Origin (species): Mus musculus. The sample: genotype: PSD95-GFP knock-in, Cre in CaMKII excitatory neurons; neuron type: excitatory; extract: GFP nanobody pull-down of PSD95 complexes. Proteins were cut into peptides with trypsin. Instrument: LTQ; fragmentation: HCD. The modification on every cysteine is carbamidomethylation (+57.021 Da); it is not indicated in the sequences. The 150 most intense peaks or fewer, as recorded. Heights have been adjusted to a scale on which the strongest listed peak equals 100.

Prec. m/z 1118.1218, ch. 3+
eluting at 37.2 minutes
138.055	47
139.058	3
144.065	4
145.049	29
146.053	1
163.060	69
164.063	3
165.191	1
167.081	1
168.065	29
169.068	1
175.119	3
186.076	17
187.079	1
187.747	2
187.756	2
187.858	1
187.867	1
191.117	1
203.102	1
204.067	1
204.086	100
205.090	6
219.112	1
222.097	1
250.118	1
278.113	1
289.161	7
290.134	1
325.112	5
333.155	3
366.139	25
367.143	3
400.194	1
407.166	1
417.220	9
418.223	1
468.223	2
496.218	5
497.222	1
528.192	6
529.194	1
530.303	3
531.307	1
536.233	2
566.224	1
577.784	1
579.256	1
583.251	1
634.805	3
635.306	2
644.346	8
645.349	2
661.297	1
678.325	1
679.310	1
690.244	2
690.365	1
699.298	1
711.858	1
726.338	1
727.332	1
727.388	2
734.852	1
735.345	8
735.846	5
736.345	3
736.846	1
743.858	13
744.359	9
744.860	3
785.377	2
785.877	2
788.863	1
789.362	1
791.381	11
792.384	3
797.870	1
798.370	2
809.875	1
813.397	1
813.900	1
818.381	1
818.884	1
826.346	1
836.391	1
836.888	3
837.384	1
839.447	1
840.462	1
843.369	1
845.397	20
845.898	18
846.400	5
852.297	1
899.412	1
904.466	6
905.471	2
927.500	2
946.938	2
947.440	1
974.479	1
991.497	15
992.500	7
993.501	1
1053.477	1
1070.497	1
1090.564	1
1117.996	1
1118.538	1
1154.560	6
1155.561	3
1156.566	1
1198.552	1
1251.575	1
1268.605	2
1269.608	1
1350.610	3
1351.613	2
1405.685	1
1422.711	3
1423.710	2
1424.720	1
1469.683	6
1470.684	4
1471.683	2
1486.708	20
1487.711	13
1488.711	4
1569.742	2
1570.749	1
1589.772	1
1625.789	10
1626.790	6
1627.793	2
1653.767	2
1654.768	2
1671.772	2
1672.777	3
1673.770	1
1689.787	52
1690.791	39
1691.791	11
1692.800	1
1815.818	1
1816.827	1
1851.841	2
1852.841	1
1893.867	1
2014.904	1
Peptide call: FAN[+1864.6342]YSIM[+15.9949]NLQNR picked at isotope +1 [90%]
Mods: an N-glycan of composition HexNAc2Hex9 on N3 and oxidation on M7; Theoretical neutral mass: 3350.3376 Da; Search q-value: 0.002; Source protein: Glutamate receptor ionotropic, NMDA 1 (Grin1, P35438); Location: 348-359
Explained peaks: HexNAc fragment at 138.055; HexNAc fragment M+1 at 139.058; HexNAc fragment at 144.065; HexNAc-2H2O at 168.065; HexNAc-2H2O M+1 at 169.068; y1 at 175.119; HexNAc-H2O at 186.076; HexNAc-H2O M+1 at 187.079; a2 at 191.117; HexNAc at 204.086; HexNAc M+1 at 205.090; b2 at 219.112; internal-NY-CO at 250.118; internal-NY at 278.113; y2 at 289.161; b3 at 333.155; HexHexNAc at 366.139; HexHexNAc M+1 at 367.143; y3 at 417.220; y3 M+1 at 418.223; a4 at 468.223; b4 at 496.218; b4 M+1 at 497.222; Hex2HexNAc at 528.192; Hex2HexNAc M+1 at 529.194; y4 at 530.303; y4 M+1 at 531.307; y10 2+ at 634.805; y10 2+ M+1 at 635.306; y5 at 644.346; y5 M+1 at 645.349; b6-H2O at 678.325; b6-NH3 at 679.310; y6-CH4SO at 727.388; Y0 2+ at 743.858; Y0 2+ M+1 at 744.359; Y0 2+ M+2 at 744.860; y6 at 791.381; y6 M+1 at 792.384; y7-CH4SO at 840.462; b7 at 843.369; Y1 2+ at 845.397; Y1 2+ M+1 at 845.898; Y1 2+ M+2 at 846.400; y7 at 904.466; y7 M+1 at 905.471; y8-CH4SO at 927.500; Y2 2+ at 946.938; Y2 2+ M+1 at 947.440; y8 at 991.497; y8 M+1 at 992.500; y8 M+2 at 993.501; b9-NH3 at 1053.477; y9-CH4SO at 1090.564; y9 at 1154.560; y9 M+1 at 1155.561; y9 M+2 at 1156.566; y10 at 1268.605; y10 M+1 at 1269.608; Y0 at 1486.708; Y0 M+1 at 1487.711; Y0 M+2 at 1488.711; Y1 at 1689.787; Y1 M+1 at 1690.791; Y1 M+2 at 1691.791; Y1 M+3 at 1692.800